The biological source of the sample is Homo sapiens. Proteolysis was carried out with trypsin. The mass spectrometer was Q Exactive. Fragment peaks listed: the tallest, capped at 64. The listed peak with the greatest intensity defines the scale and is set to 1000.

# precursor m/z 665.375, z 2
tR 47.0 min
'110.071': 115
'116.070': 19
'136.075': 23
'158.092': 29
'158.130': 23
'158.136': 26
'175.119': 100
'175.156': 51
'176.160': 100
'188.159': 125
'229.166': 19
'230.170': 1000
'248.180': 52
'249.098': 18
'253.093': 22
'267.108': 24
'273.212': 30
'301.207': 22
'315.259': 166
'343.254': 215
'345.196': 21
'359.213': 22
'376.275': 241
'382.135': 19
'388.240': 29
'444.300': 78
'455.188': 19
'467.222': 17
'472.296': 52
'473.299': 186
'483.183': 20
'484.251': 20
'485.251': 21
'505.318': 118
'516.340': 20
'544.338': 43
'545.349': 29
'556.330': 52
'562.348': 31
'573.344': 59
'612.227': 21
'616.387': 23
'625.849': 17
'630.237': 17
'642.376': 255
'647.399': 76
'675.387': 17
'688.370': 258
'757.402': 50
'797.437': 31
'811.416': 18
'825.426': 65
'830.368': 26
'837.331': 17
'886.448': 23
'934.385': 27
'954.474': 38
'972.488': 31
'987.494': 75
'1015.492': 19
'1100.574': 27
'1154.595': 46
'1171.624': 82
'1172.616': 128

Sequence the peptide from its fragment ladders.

The neutral mass of the precursor (m/z 665.375, 2+) is 1328.735 Da.

From the C-terminus, the y series, with water plus one proton (19.018) as its origin:
y1 376.275: +357.257 = K(+229.16)
y2 505.318: +129.043 = E
y3 642.376: +137.058 = H
y4 757.402: +115.026 = D
y5 886.448: +129.046 = E
y6 987.494: +101.046 = T
From the final y ion to the whole peptide (MH+): 342.25 = L/I with the terminal +229.16

With a proton (1.007) as the starting point, the b ladder from the N-terminus reads:
b1 343.254: +342.247 = L/I with the terminal +229.16
b2 444.300: +101.046 = T
b3 573.344: +129.044 = E
b4 688.370: +115.026 = D
b5 825.426: +137.056 = H
b6 954.474: +129.048 = E
From: last b ion; to: whole peptide (MH+ - H2O); difference: 357.26 = K(+229.16)

The peptide matched here is (tmt)-ITEDHEK(tmt); its mass is calculated as 1328.734 Da. Note that the steps do not separate L from I.

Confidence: almost certain
Peak assignments: 376.275 y1; 505.318 y2; 642.376 y3; 757.402 y4; 886.448 y5; 987.494 y6; 343.254 b1; 444.300 b2; 573.344 b3; 688.370 b4; 825.426 b5; 954.474 b6; 315.259 a1; 545.349 a3; 797.437 a5; 382.135 int(EDH); 483.183 int(TEDH); 110.071 immonium H; 230.170 cleaved tag